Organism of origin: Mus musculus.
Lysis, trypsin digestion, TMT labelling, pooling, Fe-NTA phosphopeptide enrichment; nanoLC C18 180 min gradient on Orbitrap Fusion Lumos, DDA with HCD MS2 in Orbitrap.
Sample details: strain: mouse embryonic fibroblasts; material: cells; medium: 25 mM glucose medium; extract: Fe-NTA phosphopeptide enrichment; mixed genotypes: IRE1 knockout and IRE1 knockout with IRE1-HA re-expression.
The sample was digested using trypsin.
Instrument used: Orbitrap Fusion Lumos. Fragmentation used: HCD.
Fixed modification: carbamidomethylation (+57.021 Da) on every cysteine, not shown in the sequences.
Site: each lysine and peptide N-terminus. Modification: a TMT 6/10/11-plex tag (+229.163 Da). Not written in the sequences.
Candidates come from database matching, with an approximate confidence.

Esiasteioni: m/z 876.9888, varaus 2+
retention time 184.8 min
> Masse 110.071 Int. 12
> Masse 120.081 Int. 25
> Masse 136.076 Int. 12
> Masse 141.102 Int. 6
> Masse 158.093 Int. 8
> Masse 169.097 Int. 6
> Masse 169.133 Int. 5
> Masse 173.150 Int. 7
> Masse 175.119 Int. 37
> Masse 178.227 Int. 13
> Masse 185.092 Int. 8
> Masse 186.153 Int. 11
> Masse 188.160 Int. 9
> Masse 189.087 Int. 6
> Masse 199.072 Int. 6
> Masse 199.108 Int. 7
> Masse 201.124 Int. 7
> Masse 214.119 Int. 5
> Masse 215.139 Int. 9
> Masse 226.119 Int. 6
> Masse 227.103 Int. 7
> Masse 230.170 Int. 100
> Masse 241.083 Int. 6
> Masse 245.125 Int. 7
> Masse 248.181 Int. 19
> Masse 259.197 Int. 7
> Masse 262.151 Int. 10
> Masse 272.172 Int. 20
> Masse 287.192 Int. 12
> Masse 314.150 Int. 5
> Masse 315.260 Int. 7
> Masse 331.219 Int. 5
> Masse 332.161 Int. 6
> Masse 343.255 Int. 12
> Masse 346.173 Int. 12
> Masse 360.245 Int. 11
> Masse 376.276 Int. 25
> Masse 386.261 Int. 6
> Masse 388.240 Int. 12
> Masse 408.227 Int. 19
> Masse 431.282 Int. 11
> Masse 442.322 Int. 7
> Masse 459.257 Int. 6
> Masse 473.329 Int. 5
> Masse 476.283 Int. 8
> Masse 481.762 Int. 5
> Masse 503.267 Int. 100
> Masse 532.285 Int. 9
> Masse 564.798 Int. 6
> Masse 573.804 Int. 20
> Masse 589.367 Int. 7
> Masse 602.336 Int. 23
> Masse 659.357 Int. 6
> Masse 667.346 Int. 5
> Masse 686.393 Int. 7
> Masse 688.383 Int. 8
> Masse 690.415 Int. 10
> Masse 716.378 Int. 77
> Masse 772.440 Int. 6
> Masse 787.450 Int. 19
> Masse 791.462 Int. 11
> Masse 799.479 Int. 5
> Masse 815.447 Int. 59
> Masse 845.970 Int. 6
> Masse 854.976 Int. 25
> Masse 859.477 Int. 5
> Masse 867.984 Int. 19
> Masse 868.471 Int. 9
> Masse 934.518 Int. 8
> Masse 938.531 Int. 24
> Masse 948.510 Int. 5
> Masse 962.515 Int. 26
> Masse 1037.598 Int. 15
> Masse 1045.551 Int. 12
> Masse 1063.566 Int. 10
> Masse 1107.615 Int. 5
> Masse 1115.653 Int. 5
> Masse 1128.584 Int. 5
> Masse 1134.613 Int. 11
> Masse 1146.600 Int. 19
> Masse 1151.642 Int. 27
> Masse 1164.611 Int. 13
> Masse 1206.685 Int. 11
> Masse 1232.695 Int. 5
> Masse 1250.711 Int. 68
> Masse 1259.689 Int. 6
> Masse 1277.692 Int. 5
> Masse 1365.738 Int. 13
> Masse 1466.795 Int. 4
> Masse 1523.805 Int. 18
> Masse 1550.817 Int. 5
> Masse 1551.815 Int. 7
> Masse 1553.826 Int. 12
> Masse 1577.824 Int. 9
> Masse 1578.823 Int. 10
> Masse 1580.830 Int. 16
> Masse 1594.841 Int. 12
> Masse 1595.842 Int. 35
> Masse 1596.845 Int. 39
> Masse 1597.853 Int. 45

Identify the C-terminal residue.
It is arginine (R).

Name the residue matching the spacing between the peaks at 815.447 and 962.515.
Between the peaks lies a gap of 147.068, matching phenylalanine (F), for which the residue mass is 147.068.

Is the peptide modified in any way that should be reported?
No, none.

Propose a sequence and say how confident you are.
1) GTDVNVFTTILTSR: confident

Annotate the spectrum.
120.08 is Imm-F | 158.09 is y_1-NH3 | 175.12 is y_1 | 189.09 is int(TS) | 214.12 is int(VN) | 215.14 is int(TI) | 230.17 is cleaved tag | 245.13 is y_2-NH3 | 259.20 is a_1 | 262.15 is y_2 | 287.19 is b_1 | 346.17 is y_3-NH3 | 360.25 is a_2 | 388.24 is b_2 | 459.26 is y_4-NH3 | 476.28 is y_4 | 503.27 is b_3 | 589.37 is y_5 | 602.34 is b_4 | 688.38 is a_5 | 690.42 is y_6 | 716.38 is b_5 | 787.45 is a_6 | 791.46 is y_7 | 815.45 is b_6 | 867.98 is parent-H2O 2+ | 868.47 is parent-NH3 2+ | 934.52 is a_7 | 938.53 is y_8 | 962.52 is b_7 | 1037.60 is y_9 | 1045.55 is b_8-H2O | 1063.57 is b_8 | 1134.61 is y_10-NH3 | 1146.60 is b_9-H2O | 1151.64 is y_10 | 1164.61 is b_9 | 1232.70 is y_11-H2O | 1250.71 is y_11 | 1259.69 is b_10-H2O | 1277.69 is b_10 | 1365.74 is y_12 | 1466.80 is y_13

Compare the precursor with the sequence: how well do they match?
The m/z should be 876.9883 in theory, so the error is +0.6 ppm.

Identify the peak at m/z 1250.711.
At m/z 1250.711: y_11, corresponding to the last 11 residues (VNVFTTILTSR), charge 1+.